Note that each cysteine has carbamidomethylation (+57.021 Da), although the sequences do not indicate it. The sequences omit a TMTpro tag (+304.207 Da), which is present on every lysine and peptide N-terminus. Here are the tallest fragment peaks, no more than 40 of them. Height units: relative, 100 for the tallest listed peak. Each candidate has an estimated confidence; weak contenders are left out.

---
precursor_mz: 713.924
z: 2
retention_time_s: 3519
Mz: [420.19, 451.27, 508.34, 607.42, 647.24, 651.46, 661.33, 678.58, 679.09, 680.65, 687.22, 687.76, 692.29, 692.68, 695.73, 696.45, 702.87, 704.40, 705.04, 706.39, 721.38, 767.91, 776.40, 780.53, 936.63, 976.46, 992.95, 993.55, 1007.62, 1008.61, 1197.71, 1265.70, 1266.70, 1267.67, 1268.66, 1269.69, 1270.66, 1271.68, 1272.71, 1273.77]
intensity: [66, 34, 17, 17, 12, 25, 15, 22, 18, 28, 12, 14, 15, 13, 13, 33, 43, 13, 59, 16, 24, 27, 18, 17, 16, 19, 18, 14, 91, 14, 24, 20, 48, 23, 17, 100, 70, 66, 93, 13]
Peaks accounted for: 1007.62: y7, 420.19: b1, 705.04: prec-H2O++, 451.27: y1, 651.46: y3, 976.46: b7, 776.40: b5, 780.53: y4, 936.63: y6, 1008.61: y7 isotope, 647.24: b4
First choice: DAGVESLK
Match probability: 99%
Molecular formula: C50[13C]14H109N11[15N]4O20
Matched intensity: 31%
Bond coverage: 5 of 7
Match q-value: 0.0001
Taxon: Streptomyces formicae
Observed mass: 1425.833 Da
Order not shown by the fragments: G3-V4, S6-L7

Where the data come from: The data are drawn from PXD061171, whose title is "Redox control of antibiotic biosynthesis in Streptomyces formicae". Sample origin: Streptomyces formicae. Conditions of this sample: material: whole-cell biomass; medium: SFM agar; time: 5 days growth. The protease here was trypsin. For these measurements the instrument was Orbitrap Eclipse and fragmentation was done by CID. Fragments were measured at unit resolution, so match them within 0.5 m/z.